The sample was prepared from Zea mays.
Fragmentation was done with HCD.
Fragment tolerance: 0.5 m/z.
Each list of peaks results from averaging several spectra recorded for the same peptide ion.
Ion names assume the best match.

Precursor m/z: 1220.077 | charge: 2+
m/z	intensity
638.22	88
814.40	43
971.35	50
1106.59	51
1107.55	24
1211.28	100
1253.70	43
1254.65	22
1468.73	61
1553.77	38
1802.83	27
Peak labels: 1211.28 is prec-H2O++, 638.22 is b7, 1468.73 is y13, 1106.59 is y10, 971.35 is b10, 1253.70 is y11, 1107.55 is y10 isotope, 1254.65 is y11 isotope
Best hit: SGGGIHEFADSQFGHVFAYGLSR
ID confidence: 0.60
Other possibilities: anything else (confidence 0.40)